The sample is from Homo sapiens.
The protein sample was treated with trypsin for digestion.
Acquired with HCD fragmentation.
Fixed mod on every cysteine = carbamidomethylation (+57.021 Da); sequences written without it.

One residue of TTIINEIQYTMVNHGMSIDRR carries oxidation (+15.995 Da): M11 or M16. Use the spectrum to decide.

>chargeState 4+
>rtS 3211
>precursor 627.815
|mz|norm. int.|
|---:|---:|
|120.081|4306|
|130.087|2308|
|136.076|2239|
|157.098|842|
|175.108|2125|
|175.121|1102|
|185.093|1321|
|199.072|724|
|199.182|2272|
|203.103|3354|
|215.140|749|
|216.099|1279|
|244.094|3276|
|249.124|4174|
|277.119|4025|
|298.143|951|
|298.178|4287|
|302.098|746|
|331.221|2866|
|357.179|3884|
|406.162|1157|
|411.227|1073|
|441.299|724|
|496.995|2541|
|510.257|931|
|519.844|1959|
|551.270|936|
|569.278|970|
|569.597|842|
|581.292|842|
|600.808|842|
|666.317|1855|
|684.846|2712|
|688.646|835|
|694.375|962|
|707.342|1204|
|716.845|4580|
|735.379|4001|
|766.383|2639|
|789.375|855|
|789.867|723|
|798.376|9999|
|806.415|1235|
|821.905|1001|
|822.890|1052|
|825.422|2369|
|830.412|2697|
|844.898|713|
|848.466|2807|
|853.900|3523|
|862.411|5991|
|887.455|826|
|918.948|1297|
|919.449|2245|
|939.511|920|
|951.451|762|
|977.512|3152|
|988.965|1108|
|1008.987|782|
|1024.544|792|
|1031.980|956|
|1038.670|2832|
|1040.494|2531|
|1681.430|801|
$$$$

With the modification at M16, the peptide reads TTIINEIQYTMVNHGM(+15.99)SIDRR. On the basis of y9++ at 551.270 and y10++ at 600.808, the site that fits is M16, not M11.

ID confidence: fairly high
Fragment ions:
175.121 y1
331.221 y2
551.270 y9++
600.808 y10++
666.317 y11++
716.845 y12++
798.376 y13++
862.411 y14++
918.948 y15++
1040.494 y17++
203.103 b2
684.846 y12-CH4SO++
789.375 y13-H2O++
789.867 y13-NH3++
830.412 y14-CH4SO++
853.900 y14-NH3++
1031.980 y17-NH3++
185.093 b2-H2O
298.178 b3-H2O
175.108 a2
357.179 internal-INE
136.076 immonium Y
919.449 y15++ isotope
Probably mixed in: ESVLMLASFEK (2+, m/z 627.33): y4 510.257, y5 581.292, y6 694.375, y7 825.422